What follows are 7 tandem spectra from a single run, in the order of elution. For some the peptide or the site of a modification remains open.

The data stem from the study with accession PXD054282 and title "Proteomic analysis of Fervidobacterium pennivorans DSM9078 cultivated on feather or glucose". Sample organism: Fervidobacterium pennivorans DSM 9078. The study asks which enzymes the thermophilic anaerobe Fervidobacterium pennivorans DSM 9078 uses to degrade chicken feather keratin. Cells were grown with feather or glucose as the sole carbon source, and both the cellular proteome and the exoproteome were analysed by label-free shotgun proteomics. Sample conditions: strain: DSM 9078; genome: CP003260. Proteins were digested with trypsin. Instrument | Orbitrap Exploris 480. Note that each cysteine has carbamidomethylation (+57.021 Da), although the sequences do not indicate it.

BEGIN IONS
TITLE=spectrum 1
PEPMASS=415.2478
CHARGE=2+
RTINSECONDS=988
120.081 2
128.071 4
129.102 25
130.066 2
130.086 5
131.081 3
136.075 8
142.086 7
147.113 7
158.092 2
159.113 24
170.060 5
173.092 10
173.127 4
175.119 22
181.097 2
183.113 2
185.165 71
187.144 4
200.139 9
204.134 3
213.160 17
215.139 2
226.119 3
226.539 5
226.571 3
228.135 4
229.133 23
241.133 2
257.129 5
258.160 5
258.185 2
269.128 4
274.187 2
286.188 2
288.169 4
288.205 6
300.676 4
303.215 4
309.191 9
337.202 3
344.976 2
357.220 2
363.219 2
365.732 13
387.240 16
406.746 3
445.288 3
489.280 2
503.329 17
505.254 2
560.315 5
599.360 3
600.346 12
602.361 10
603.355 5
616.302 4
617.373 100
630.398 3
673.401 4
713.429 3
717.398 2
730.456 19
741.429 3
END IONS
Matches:
  NLIREGK [0.45]
Interpreted peaks: y1 +K 147.11, y2 +G 204.13, y4 +RE 489.28, y5 +I 602.36, b2 +NL 228.14, y1-H2O 129.10, y1-NH3 130.09, a2 200.14

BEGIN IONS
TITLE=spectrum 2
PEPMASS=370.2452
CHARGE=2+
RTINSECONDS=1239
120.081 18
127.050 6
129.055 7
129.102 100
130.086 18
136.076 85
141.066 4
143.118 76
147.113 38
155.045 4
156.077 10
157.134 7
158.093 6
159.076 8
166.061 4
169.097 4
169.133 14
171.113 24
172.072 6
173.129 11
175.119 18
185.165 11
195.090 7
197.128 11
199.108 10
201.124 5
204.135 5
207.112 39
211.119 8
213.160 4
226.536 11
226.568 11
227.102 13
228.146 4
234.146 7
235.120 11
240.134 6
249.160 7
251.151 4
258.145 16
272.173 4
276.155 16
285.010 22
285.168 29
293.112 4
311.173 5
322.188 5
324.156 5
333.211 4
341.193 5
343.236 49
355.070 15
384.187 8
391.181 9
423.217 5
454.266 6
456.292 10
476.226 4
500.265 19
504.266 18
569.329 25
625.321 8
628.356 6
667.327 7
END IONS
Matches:
  GILPAIR [0.35]
Interpreted peaks: y1 +R 175.12, y4 +PAI 456.29, b2 +GI 171.11, y1-NH3 158.09, a2 143.12

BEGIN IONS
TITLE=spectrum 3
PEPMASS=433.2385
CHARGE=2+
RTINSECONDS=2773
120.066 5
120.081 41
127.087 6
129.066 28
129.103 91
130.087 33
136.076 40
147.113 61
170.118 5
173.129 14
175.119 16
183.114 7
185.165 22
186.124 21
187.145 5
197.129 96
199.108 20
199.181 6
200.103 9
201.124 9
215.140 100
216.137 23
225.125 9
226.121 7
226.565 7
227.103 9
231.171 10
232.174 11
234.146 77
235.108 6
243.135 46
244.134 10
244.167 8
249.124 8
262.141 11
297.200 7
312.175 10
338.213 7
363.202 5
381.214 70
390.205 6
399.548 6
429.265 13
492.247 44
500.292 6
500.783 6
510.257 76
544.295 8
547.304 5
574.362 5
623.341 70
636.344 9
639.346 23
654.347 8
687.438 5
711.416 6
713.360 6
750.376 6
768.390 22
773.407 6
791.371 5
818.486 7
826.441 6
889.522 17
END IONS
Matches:
  EIIEFSK [0.85]
Calculated monoisotopic mass: 864.4593 Da; Intensity explained: 57%
Interpreted peaks: y1 +K 147.11, y2 +S 234.15, y3 +F 381.21, y4 +E 510.26, y5 +I 623.34, y5++ 312.18, b2 +EI 243.14, y1-H2O 129.10, y1-NH3 130.09, y2-H2O 216.14, y3-H2O 363.20, y4-H2O 492.25, b2-H2O 225.13, a2 215.14, int FS 235.11, int IEF 390.21, immonium F 120.08

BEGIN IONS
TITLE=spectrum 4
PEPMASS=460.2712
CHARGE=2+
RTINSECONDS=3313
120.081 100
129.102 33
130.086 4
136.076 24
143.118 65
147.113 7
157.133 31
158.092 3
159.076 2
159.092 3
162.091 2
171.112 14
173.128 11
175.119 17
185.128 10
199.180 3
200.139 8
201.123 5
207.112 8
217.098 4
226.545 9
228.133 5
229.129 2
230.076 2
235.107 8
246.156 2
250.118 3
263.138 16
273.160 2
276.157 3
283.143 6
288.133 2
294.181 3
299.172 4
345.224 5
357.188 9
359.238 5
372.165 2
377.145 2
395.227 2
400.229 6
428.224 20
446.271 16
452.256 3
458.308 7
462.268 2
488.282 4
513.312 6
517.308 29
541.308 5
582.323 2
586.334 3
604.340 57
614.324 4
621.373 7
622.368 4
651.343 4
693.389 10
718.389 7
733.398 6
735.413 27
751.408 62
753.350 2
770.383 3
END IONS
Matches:
  AINYLGIR [0.85]
Calculated monoisotopic mass: 918.5287 Da; Intensity explained: 27%
Interpreted peaks: y1 +R 175.12, y3 +GI 345.22, y4 +L 458.31, y5 +Y 621.37, y6 +N 735.41, b2 +AI 185.13, b3 +N 299.17, y1-NH3 158.09, y5-NH3 604.34, y6-NH3 718.39, b6-H2O 614.32, a2 157.13, immonium Y 136.08
Looks chimeric with: GIFSASLAR, 2+, precursor 461.26. Ions: b2 171.11, y2 246.16, y3 359.24, y4 446.27, y5 517.31, y7 751.41

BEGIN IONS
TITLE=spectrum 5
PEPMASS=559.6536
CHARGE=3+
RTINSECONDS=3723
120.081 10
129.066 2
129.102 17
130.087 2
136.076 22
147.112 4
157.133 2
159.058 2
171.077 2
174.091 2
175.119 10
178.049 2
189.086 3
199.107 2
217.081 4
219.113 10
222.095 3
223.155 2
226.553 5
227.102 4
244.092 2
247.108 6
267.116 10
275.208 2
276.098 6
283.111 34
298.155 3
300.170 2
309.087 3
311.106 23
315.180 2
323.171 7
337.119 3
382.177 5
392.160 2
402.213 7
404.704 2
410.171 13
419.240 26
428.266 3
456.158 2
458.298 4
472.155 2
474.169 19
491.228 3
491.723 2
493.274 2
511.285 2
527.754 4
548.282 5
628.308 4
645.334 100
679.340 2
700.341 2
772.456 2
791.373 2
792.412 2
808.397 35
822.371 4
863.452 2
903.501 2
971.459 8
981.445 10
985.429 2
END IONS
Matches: none found
A peptide near this m/z would explain some peaks: M[+15.9949]YYPEPFR, 2+, precursor 559.75. Ions: y1 175.12, b2 311.11, y3 419.24, b3 474.17, y4 548.28, y5 645.33, y6 808.40, y7 971.46

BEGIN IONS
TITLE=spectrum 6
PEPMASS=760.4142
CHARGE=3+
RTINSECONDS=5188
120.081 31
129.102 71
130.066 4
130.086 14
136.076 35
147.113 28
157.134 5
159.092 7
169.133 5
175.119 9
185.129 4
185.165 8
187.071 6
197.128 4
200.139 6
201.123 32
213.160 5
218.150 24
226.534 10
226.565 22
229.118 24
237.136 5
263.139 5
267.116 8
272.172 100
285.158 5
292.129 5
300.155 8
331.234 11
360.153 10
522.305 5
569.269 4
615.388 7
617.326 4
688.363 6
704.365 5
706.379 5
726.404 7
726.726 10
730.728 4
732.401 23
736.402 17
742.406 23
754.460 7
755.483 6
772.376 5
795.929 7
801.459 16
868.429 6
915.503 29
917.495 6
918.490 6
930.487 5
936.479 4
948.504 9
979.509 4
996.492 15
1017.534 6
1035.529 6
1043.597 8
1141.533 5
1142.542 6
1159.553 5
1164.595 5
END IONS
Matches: not identified

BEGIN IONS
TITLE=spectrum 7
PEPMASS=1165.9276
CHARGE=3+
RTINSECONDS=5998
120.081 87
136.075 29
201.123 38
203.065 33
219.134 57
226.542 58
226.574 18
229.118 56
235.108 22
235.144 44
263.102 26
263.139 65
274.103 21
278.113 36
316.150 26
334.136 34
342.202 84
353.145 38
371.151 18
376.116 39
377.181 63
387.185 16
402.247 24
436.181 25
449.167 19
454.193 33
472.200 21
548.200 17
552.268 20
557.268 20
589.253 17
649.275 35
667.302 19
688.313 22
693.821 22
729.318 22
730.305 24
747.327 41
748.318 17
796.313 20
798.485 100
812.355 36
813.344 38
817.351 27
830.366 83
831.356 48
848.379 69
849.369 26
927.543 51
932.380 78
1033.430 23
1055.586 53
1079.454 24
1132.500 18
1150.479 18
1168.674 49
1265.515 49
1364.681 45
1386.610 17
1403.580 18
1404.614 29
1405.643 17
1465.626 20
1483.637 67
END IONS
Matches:
  DLLMPETFSASPFYNSLVSEVLQEPLSVVQR [0.60]
Interpreted peaks: y3 +VQR 402.25, y7 798.49, y9 +QE 1055.59, y10 +L 1168.67, b2 +DL 229.12, b3 +L 342.20, a2 201.12, int VSE 316.15, immonium F 120.08, immonium Y 136.08